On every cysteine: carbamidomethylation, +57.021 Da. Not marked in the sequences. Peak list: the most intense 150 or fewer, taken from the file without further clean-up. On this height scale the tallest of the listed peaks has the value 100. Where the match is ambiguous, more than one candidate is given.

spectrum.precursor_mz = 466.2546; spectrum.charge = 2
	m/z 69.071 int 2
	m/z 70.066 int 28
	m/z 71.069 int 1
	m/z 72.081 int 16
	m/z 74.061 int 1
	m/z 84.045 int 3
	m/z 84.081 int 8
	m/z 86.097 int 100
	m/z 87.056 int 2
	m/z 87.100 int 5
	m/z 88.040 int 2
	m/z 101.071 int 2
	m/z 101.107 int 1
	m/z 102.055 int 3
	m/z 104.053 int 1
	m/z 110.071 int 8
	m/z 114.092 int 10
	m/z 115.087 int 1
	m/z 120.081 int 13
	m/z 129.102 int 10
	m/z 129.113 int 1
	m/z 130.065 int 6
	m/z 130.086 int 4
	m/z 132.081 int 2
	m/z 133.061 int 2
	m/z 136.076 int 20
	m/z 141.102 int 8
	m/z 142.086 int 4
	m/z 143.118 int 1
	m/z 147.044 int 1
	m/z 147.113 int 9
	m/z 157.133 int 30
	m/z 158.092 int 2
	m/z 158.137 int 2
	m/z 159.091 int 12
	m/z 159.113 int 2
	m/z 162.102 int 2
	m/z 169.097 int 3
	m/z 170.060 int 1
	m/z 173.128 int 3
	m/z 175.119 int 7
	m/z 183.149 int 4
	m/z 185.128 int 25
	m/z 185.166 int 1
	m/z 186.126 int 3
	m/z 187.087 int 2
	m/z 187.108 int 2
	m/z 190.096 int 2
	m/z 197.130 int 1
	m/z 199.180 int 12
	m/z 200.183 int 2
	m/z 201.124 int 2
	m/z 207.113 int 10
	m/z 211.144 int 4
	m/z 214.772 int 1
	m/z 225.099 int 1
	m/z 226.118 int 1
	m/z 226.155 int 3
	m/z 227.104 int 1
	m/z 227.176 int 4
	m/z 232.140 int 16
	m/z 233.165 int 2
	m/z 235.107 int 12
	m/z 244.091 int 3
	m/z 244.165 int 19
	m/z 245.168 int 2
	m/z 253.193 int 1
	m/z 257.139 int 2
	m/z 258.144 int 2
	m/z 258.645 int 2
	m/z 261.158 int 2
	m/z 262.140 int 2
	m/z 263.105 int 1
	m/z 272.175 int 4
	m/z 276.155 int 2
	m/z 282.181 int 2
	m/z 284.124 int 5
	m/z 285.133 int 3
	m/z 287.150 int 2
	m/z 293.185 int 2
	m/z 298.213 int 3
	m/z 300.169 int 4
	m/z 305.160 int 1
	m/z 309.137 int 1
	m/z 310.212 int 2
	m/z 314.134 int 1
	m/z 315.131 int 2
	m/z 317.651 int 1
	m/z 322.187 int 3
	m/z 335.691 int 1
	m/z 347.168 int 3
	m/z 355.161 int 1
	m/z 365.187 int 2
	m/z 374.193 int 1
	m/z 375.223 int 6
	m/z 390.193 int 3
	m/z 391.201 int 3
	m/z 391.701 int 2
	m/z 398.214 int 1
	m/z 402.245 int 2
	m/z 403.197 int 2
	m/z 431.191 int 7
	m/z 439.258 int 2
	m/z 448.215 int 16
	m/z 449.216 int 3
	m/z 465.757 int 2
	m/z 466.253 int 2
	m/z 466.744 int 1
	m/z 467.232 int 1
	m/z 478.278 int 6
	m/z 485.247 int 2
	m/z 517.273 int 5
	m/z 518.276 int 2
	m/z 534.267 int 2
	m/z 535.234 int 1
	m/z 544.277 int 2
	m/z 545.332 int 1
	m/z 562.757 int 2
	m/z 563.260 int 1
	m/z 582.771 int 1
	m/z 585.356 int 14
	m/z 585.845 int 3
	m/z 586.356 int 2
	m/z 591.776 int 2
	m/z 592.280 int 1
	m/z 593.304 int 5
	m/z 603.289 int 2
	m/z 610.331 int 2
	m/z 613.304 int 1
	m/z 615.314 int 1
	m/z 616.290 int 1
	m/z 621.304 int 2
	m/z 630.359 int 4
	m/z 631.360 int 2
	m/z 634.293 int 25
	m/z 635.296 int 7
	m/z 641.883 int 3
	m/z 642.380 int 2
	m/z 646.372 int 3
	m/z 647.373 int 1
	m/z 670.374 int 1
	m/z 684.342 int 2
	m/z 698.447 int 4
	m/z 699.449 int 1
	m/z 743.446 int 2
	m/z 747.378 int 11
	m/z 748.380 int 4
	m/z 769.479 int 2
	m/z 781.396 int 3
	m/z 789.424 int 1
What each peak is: 175.119 y1, 232.140 y2, 347.168 y3, 448.215 y4, 634.293 y5, 317.651 y5(2+), 747.378 y6, 374.193 y6(2+), 185.128 b2, 298.213 b3, 158.092 y1-NH3, 431.191 y4-NH3, 616.290 y5-H2O, 309.137 y5-NH3(2+), 365.187 y6-H2O(2+), 157.133 a2, 466.253 precursor(2+), 74.061 Imm-T, 86.097 Imm-L/I, 88.040 Imm-D, 129.113 Imm-R, 159.091 Imm-W, 87.100 Imm-L/I M+1, 158.137 a2 M+1, 449.216 y4 M+1, 635.296 y5 M+1, 748.380 y6 M+1
Leading candidate: ALLWTDGR
Match confidence: secure
Modifications: none
Explained intensity: 40%
Observed mass: 930.495 Da
Residues the ladder does not order: A1-L2
Likely co-fragmented peptide: YALPLVEK/2 at m/z 466.78, with 147.113 y1, 235.107 b2, 276.155 y2, 375.223 y3, 585.356 y5, 698.447 y6, 769.479 y7

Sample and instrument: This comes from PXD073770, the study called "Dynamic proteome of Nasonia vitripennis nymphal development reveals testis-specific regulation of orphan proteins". The specimen is from Nasonia vitripennis. Enzyme: trypsin. The mass spectrometer was Q Exactive HF.